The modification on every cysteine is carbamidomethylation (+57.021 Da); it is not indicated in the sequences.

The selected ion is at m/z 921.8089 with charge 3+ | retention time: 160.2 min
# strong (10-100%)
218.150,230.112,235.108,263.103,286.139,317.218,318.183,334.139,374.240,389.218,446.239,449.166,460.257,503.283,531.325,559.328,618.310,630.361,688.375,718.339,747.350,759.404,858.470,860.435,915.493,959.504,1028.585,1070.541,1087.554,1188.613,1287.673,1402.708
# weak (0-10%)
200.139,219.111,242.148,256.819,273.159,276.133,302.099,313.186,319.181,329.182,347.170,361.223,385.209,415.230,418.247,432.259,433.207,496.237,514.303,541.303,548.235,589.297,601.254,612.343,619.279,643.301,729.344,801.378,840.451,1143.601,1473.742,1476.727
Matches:
1. AVFAGLAEVGIDFADVTQVLEDEGVAK (prob. 99%)
PTMs: none
Formula: C124H195N29O42
Error: +1.2 ppm
Cleavages seen: 23 of 26
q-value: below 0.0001
Residues whose order the peaks leave open: A1-F3, A26-K27
Annotated peaks:
- y2-18, 200.139
- y2, 218.150
- int. FA, 219.111
- int. TQ, 230.112
- int. DF-28, 235.108
- int. AGL, 242.148
- int. DF, 263.103
- int. FAG, 276.133
- int. EVG, 286.139
- int. DEG, 302.099
- int. AGLA, 313.186
- y3, 317.218
- b3, 318.183
- int. VTQ, 329.182
- int. DFA, 334.139
- a4, 361.223
- y4, 374.240
- int. VGID, 385.209
- b4, 389.218
- a5, 418.247
- int. GIDF, 433.207
- b5, 446.239
- int. DFAD, 449.166
- y5, 503.283
- a6, 531.325
- b6, 559.328
- b7-18, 612.343
- y6, 618.310
- b7, 630.361
- y7-18, 729.344
- y7, 747.350
- b8, 759.404
- b9, 858.470
- y8, 860.435
- b10, 915.493
- y9, 959.504
- b11, 1028.585
- y10-17, 1070.541
- y10, 1087.554
- b12, 1143.601
- y11, 1188.613
- y12, 1287.673
- y13, 1402.708
- y14, 1473.742
- b15, 1476.727

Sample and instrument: Source organism: Microbacterium sp. Recorded for this sample: strain: Viu2A. Protein digestion was performed with trypsin. Data were collected on Q Exactive HF.